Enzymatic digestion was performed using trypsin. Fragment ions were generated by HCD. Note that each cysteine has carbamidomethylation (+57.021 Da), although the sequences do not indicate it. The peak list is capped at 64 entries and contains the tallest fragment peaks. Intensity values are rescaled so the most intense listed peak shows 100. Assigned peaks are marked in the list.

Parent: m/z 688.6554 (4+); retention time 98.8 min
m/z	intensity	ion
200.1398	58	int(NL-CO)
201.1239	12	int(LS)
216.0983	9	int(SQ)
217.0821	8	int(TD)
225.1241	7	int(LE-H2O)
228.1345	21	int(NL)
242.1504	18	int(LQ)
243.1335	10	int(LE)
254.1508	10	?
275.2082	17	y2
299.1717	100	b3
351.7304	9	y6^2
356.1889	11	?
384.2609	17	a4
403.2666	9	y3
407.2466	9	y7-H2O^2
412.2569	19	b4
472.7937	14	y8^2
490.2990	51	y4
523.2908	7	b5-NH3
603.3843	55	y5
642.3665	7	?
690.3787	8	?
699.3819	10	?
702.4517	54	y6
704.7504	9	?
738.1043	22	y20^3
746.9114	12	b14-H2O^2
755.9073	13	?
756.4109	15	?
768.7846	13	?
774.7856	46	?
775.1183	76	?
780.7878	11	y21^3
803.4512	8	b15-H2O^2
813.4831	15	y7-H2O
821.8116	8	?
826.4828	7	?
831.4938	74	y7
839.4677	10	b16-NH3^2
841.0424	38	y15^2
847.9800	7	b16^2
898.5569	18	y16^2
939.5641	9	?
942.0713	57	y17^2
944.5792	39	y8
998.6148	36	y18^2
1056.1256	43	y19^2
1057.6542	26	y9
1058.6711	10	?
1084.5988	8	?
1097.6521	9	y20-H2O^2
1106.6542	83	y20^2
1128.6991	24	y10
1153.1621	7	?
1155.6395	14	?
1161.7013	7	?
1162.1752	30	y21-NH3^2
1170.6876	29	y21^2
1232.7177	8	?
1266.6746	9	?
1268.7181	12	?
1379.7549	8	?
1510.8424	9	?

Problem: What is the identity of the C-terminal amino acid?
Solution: K, lysine.

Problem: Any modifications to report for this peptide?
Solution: No modifications to list.

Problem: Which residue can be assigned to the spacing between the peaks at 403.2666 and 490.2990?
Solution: A gap of 87.0324 fits serine (S), residue mass 87.0320.

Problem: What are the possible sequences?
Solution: IANLQTDLSDGLRLIALLEVLSQKK
Certainty: secure

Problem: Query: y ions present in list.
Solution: y2, y3, y4, y5, y6, y7, y8, y9, y10, y15, y16, y17, y18, y19, y20 and y21.

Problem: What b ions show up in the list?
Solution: b3, b4 and b16.

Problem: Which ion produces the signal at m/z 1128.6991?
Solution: m/z 1128.6991 is due to y10, that is, the last 10 residues (ALLEVLSQKK), charge 1+.